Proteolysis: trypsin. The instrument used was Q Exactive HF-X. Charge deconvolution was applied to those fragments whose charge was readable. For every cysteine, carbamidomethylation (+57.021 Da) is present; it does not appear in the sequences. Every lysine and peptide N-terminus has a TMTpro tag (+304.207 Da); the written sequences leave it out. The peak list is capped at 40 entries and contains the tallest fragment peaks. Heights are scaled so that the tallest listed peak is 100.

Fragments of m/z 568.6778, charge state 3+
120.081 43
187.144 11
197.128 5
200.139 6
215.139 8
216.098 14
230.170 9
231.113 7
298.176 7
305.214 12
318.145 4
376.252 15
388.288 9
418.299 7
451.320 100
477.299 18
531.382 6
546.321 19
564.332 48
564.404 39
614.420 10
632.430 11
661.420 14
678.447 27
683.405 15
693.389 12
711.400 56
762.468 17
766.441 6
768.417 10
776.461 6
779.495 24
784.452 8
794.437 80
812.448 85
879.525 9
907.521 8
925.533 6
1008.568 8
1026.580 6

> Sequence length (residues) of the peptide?
10 amino acid residues.

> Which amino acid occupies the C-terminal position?
Lysine (K)

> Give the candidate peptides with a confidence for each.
{"ATSFTITNLK": 0.99}

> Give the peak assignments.
y1	451.320
b5	812.448
b5-H2O	794.437
b4	711.400
b3	564.332
immonium F	120.081
y2	564.404
y3	678.447
y4	779.495
b3-H2O	546.321
b2	477.299
y4-NH3	762.468
b1	376.252
a4	683.405
int TN	216.098
y3-NH3	661.420
tag ion	305.214
b4-H2O	693.389
int TI-CO	187.144
b6-H2O	907.521
a5	784.452
int TI	215.139
b7-H2O	1008.568
b7	1026.580
b6	925.533
int TI-H2O	197.128

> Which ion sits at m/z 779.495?
m/z 779.495 is y4: the last 4 residues (TNLK), charge 1+.

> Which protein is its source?
Titin (TTN, A0A9F5I8Y1), residues 21107 to 21116.

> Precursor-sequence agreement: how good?
Calculation gives m/z 568.6778, hence an error of +0.1 ppm.